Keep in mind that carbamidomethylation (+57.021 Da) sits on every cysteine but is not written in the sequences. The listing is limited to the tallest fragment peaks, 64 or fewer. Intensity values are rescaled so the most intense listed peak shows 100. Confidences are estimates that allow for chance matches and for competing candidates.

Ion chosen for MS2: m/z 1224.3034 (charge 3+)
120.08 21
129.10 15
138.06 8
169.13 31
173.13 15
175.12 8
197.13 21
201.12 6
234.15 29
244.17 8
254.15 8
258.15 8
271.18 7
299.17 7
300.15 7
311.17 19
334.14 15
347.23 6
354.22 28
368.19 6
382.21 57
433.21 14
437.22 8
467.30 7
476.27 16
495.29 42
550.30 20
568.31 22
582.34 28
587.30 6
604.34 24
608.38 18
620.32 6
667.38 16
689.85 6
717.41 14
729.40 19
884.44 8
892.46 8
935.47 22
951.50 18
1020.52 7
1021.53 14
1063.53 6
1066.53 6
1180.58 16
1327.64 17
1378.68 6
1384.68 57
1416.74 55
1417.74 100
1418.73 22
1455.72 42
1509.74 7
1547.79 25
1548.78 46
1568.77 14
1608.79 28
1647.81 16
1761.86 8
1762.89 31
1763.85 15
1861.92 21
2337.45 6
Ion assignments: 234.15 is y2+ +SK; 347.23 is y3+ +I; 476.27 is y4+ +E; 604.34 is y5+ +Q; 717.41 is y6+ +I; 951.50 is y8+ +SF; 1066.53 is y9+ +D; 1180.58 is y10+ +N; 1327.64 is y11+ +F; 1384.68 is y12+ +G; 1455.72 is y13+ +A; 1568.77 is y14+ +I; 300.15 is b3+ +IDA; 1378.68 is b12+; 689.85 is b12++; 1509.74 is b13+ +M; 1608.79 is b14+ +V; 1861.92 is b17+ +PVG; 1762.89 is b33++; 129.10 is y1-H2O+; 587.30 is y5-NH3+; 550.30 is b10-H2O++; 201.12 is a2+; 254.15 is int(PVG); 299.17 is int(GGAI); 311.17 is int(PVGG); 334.14 is int(DAF); 382.21 is int(PVGGA); 433.21 is int(DAFV); 495.29 is int(PVGGAI); 120.08 is imm F
Match: IDAFVQSLDKNFMVPVGGAIIAGFNDSFIQEISK, high
Molecular formula: C168H260N40O50S; Calculated monoisotopic mass: 3669.8753 Da; Precursor error: +3.6 ppm; Bonds covered: 18 of 33; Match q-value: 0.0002

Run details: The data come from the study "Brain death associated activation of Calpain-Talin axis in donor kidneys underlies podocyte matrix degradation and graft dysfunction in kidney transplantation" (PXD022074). The specimen is from Homo sapiens. Recorded for this sample: run type: fraction series; material: kidney cortex biopsy, pooled; fraction: gel slice 13. The proteins had been digested by trypsin. What were the spectra measured on? Q Exactive HF.